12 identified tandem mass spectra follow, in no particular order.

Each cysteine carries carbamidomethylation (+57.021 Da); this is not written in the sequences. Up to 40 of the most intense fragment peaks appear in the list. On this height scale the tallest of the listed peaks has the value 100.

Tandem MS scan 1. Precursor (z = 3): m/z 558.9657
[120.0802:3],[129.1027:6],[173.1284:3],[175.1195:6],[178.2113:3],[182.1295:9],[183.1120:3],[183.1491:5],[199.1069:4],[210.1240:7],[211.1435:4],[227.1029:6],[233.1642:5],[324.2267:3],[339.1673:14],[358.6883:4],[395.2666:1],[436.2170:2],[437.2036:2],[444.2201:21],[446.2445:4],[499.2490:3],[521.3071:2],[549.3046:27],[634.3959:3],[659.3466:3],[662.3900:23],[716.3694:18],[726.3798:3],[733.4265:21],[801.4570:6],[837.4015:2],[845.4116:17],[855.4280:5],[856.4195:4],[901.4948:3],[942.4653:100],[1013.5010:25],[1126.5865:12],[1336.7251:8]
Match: QVE[Dehydrated]PLLAPEGSKPGDR - 0.85 or another sequence or form - 0.15
Mods: dehydration on E3; Neutral mass: 1673.875 Da
Assignments: 175.12: y1, 444.22: y4, 659.35: y6, 716.37: y7, 358.69: y7^2+, 845.41: y8, 942.47: y9, 1013.50: y10, 1126.59: y11, 1336.73: y13, 446.24: y13^3+, 339.17: b3, 436.22: b4, 549.30: b5, 662.39: b6, 733.43: b7, 210.12: b2-18, 521.31: a5, 634.40: a6, 183.15: int. PL-28, 199.11: int. PE-28, 211.14: int. PL, 227.10: int. PE, 324.23: int. PLL, 395.27: int. PLLA, 499.25: int. PEGSK

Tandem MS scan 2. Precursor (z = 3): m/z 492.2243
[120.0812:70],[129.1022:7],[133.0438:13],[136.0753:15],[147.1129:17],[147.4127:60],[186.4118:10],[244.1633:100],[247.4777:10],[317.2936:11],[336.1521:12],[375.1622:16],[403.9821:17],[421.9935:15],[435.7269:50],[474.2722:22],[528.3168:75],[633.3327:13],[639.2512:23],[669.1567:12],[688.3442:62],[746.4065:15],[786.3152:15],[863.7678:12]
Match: NAHDSNFCAVNPK via the M+1 peak - 0.90
Mods: only the fixed ones; Neutral mass: 1473.651 Da (M+1 peak)
Assignments: 147.11: y1, 244.16: y2, 528.32: y5, 688.34: y6, 639.25: b6, 786.32: b7, 129.10: y1-18, 120.08: F immonium, 133.04: C(cam) immonium

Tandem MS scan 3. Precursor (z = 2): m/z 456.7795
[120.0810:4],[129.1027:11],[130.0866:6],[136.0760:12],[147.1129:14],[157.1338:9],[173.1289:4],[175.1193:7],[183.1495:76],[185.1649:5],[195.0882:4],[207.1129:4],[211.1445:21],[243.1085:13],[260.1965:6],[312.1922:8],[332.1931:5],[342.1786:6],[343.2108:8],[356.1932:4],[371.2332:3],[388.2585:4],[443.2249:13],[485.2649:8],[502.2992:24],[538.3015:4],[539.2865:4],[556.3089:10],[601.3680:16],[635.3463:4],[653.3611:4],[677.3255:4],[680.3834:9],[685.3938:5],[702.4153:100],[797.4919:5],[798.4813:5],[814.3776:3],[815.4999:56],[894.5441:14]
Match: PLTVNQIK - 0.99
Mods: none; Neutral mass: 911.544 Da
Assignments: 147.11: y1, 260.20: y2, 388.26: y3, 502.30: y4, 601.37: y5, 702.42: y6, 815.50: y7, 211.14: b2, 312.19: b3, 653.36: b6, 129.10: y1-18, 130.09: y1-17, 371.23: y3-17, 685.39: y6-17, 797.49: y7-18, 635.35: b6-18, 183.15: a2, 243.11: int. NQ, 342.18: int. VNQ, 356.19: int. NQI, 443.22: int. TVNQ

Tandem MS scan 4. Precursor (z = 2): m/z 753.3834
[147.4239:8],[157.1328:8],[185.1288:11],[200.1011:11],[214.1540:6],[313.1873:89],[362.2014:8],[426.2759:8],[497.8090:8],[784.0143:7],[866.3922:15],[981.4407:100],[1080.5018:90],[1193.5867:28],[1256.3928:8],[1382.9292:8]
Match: LAQIVN[Deamidated]NENFQSK - 0.90
Mods: deamidation on N6; Neutral mass: 1504.752 Da
Assignments: 362.20: y3, 866.39: y7, 981.44: y8, 1080.50: y9, 1193.59: y10, 185.13: b2, 313.19: b3, 426.28: b4, 157.13: a2

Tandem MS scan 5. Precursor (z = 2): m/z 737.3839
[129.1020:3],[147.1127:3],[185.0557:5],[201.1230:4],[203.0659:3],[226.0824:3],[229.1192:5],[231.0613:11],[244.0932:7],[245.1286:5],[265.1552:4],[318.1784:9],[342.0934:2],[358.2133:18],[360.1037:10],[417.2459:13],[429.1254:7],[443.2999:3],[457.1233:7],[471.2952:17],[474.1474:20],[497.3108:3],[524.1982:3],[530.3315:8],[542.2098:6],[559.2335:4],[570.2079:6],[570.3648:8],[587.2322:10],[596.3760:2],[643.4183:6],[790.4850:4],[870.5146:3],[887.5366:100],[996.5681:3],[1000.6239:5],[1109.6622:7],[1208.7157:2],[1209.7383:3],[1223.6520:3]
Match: N[Deamidated]DENIPFLLVGNK - 0.95
Mods: deamidation on N1; Neutral mass: 1472.753 Da
Assignments: 147.11: y1, 318.18: y3, 417.25: y4, 530.33: y5, 643.42: y6, 790.49: y7, 887.54: y8, 1000.62: y9, 231.06: b2, 360.10: b3, 474.15: b4, 587.23: b5, 129.10: y1-18, 870.51: y8-17, 342.09: b3-18, 457.12: b4-17, 570.21: b5-17, 203.07: a2, 559.23: a5, 226.08: int. EN-18, 244.09: int. EN, 245.13: int. PF, 358.21: int. IPF, 471.30: int. IPFL, 570.36: int. PFLLV

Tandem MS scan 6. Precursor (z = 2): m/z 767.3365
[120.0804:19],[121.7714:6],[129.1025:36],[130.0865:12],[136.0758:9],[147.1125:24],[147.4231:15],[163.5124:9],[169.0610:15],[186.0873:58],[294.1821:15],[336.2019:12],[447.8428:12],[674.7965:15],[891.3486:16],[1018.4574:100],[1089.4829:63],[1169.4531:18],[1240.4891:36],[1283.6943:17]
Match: GQMQAPFEEEAFK plus a sodium ion in place of a proton (+21.982 Da), site not determined - 0.90
Neutral mass: 1532.658 Da
Assignments: 147.11: y1, 294.18: y2, 1018.46: y8, 1089.48: y9, 674.80: y11^2+, 186.09: b2, 1169.45: b10, 1240.49: b11, 129.10: y1-18, 130.09: y1-17, 169.06: b2-17, 120.08: F immonium

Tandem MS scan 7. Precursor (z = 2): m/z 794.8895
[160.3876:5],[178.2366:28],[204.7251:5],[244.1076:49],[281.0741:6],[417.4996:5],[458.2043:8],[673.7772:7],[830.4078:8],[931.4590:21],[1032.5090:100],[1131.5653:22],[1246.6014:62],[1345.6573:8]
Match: GWVN[Deamidated]VTTNNENALR - 0.90
Mods: deamidation on N4; Neutral mass: 1587.764 Da
Assignments: 830.41: y7, 931.46: y8, 1032.51: y9, 1131.57: y10, 1246.60: y11, 1345.66: y12, 244.11: b2, 458.20: b4

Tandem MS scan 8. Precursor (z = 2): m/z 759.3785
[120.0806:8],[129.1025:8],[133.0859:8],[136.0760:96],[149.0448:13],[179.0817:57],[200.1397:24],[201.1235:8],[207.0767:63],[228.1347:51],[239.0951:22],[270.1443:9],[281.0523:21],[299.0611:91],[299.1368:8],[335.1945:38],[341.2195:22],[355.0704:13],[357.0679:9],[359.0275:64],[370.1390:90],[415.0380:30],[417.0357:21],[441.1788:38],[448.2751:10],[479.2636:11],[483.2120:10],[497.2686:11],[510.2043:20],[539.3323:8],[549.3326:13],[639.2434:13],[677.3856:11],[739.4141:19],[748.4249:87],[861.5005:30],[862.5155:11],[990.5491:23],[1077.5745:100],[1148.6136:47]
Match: [Carbamyl]-YYASEIAQTLTSK - 0.90
Mods: carbamylation on the N-terminus; Neutral mass: 1516.742 Da
Assignments: 335.19: y3, 448.28: y4, 549.33: y5, 677.39: y6, 748.42: y7, 861.50: y8, 990.55: y9, 1077.57: y10, 1148.61: y11, 207.08: b1, 370.14: b2, 441.18: b3, 129.10: y1-18, 510.20: b4-18, 639.24: b5-18, 179.08: a1, 136.08: Y immonium

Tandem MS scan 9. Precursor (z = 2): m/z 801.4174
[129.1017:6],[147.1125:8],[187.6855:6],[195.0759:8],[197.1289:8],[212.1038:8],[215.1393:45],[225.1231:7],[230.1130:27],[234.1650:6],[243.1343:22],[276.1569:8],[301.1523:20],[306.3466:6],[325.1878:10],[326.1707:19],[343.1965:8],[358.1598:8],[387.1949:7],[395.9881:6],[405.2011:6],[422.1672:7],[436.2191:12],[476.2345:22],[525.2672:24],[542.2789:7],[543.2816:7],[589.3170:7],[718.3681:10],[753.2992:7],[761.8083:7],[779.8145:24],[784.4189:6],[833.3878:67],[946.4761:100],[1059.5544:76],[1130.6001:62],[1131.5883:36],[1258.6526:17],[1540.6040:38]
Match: ELTQALLDELAEEK - 0.99
Mods: none; Neutral mass: 1600.820 Da
Assignments: 147.11: y1, 276.16: y2, 405.20: y3, 476.23: y4, 589.32: y5, 718.37: y6, 833.39: y7, 946.48: y8, 1059.55: y9, 1130.60: y10, 1258.65: y11, 243.13: b2, 543.28: b5, 129.10: y1-18, 387.19: y3-18, 225.12: b2-18, 326.17: b3-18, 525.27: b5-18, 215.14: a2, 212.10: int. TQ-18, 230.11: int. TQ, 301.15: int. TQA, 325.19: int. LTQ-18, 343.20: int. LTQ, 358.16: int. LDE

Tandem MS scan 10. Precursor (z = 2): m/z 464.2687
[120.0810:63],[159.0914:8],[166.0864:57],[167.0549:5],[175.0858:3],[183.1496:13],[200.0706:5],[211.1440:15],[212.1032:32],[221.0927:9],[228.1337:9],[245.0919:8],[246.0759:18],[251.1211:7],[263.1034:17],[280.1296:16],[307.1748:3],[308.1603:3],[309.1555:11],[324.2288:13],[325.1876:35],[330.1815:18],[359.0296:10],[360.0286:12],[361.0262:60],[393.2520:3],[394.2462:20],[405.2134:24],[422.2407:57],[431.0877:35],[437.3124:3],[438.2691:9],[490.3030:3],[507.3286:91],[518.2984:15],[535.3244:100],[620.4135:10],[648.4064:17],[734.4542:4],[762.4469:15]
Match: LPNPILNF - 0.99
Mods: none; Neutral mass: 926.523 Da
Assignments: 166.09: y1, 280.13: y2, 211.14: b2, 325.19: b3, 422.24: b4, 535.32: b5, 648.41: b6, 762.45: b7, 263.10: y2-17, 307.17: b3-18, 308.16: b3-17, 405.21: b4-17, 518.30: b5-17, 183.15: a2, 394.25: a4, 507.33: a5, 620.41: a6, 734.45: a7, 212.10: int. PN, 228.13: int. LN, 309.16: int. PNP, 324.23: int. PIL, 438.27: int. NPIL, 120.08: F immonium

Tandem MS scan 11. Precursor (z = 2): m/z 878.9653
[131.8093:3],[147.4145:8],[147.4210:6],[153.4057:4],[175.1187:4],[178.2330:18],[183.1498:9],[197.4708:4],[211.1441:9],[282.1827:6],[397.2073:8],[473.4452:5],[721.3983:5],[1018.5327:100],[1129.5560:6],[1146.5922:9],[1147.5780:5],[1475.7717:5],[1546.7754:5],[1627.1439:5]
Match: PLADTLQPAESQFLAR - 0.90
Mods: none; Neutral mass: 1755.916 Da
Assignments: 175.12: y1, 721.40: y6, 1018.53: y9, 1146.59: y10, 1546.78: y14, 211.14: b2, 282.18: b3, 397.21: b4, 1129.56: y10-17, 183.15: a2

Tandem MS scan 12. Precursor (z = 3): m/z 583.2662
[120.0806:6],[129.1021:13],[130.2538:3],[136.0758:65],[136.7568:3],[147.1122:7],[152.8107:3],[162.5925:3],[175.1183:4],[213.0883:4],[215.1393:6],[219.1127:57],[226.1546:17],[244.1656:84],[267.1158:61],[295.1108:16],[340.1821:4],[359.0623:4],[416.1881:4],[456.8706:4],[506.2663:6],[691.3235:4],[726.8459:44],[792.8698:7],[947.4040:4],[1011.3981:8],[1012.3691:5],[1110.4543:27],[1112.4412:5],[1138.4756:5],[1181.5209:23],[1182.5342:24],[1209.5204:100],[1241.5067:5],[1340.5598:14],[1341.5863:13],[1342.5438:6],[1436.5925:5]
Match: M[Oxidation]FEIVYDDPDTQEK via the M+2 peak - 0.90
Mods: oxidation on M1; Neutral mass: 1746.777 Da (M+2 peak)
Assignments: 147.11: y1, 1110.45: y9, 1209.52: y10, 295.11: b2, 1241.51: b10, 1342.54: b11, 129.10: y1-18, 1011.40: b8-18, 267.12: a2, 213.09: int. DP, 120.08: F immonium, 136.08: Y immonium

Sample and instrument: Species listed for the study: Spodoptera frugiperda and Trichoplusia ni. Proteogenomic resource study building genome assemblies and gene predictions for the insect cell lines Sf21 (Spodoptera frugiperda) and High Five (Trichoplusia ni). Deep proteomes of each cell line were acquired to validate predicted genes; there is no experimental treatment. Digestion protease: trypsin. Multiply charged fragments may be listed at their singly charged m/z, since the data were charge-deconvoluted.